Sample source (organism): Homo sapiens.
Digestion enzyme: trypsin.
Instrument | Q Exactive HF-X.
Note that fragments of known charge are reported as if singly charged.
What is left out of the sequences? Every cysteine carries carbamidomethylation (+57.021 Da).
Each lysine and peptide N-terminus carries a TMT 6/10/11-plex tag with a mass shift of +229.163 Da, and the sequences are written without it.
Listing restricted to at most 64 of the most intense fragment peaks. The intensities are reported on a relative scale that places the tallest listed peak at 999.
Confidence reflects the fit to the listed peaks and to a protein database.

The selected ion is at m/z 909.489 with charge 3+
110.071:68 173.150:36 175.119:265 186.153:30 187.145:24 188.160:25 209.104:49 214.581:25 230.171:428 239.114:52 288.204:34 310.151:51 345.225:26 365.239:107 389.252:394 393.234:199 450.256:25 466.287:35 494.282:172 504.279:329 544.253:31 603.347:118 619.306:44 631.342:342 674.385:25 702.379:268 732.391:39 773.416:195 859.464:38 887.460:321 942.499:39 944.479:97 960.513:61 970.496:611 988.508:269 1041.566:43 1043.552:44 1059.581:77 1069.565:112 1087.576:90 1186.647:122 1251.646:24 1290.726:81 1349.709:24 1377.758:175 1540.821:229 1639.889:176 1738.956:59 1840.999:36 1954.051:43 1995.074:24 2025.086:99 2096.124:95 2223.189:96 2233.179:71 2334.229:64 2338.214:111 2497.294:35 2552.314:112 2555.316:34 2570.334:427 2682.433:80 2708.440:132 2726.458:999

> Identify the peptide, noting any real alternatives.
#1 YTHAANTVVYSSNKIDDTIR (confidence 0.99)

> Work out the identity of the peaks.
immonium H 110.07; y1 175.12; internal HA 209.10; cleaved tag 230.17; internal TH 239.11; y2 288.20; internal THA 310.15; a1 365.24; y3 389.25; b1 393.23; a2 466.29; b2 494.28; y4 504.28; a3 603.35; y5 619.31; b3 631.34; a4 674.39; b4 702.38; y6 732.39; b5 773.42; a6 859.46; b6 887.46; a7 960.51; b7-H2O 970.50; b7 988.51; a8 1059.58; b8-H2O 1069.57; b8 1087.58; b9 1186.65; y9 1290.73; b10 1349.71; y10 1377.76; y11 1540.82; y12 1639.89; y13 1738.96; y15 1954.05; b14 1995.07; y16 2025.09; y17 2096.12; b16 2223.19; y18 2233.18; y19 2334.23; b17 2338.21; precursor 2726.46

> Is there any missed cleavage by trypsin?
Yes: after K14 (1 in all).

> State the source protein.
WD repeat-containing protein 82 (WDR82, Q6UXN9), residues 71 to 90.

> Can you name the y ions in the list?
y1, y2, y3, y4, y5, y6, y9, y10, y11, y12, y13, y15, y16, y17, y18 and y19.

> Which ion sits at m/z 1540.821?
The peak at m/z 1540.821 is assigned to y11, which represents the last 11 residues (YSSNKIDDTIR), charge 1+.